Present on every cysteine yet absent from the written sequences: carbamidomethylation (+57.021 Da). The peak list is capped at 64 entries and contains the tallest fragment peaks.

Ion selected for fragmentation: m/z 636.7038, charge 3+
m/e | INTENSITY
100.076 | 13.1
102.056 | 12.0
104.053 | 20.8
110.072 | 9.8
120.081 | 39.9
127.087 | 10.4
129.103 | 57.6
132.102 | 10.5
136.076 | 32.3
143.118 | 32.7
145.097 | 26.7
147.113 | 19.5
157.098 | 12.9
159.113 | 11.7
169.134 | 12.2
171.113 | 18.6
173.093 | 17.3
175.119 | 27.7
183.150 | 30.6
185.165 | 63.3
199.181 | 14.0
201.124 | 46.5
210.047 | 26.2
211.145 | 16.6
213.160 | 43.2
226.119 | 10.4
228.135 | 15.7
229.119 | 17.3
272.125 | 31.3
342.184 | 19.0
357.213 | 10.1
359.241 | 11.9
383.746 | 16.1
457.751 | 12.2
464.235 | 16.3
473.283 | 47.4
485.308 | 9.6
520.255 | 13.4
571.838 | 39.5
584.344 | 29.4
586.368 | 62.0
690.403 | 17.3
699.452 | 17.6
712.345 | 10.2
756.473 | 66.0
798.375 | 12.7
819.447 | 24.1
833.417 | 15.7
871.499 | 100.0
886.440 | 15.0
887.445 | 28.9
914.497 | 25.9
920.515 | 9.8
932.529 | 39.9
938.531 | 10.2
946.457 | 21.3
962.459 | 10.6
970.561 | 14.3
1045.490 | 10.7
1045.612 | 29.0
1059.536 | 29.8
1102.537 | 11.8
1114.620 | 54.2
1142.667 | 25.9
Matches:
  VLKDQPIGSVDGLLNALR (very high, 99%)
Formula: C84H146N24O26
Monoisotopic mass: 1907.0840 Da
Precursor error: +2.9 ppm
Bond coverage: 11 of 17
Protein match: Protein FAM49B-like (LOC116296881, A0A6P8I001)
Protein positions: 287-304
Fragment ions: 175.119 [y1], 185.165 [a2], 213.160 [b2], 272.125 [int. VDG], 357.213 [int. LKD], 359.241 [y3], 473.283 [y4], 584.344 [b5], 586.368 [y5], 699.452 [y6], 756.473 [y7], 871.499 [y8], 920.515 [b9-H2O], 938.531 [b9], 970.561 [y9], 1114.620 [y11]

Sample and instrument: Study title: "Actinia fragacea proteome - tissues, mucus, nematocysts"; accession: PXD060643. This one is from Actinia fragacea. Sample conditions: extract: SDT buffer protein extract, trypsin digest. The sample was digested using trypsin. The instrument in this experiment was Q Exactive HF; ions were fragmented by HCD.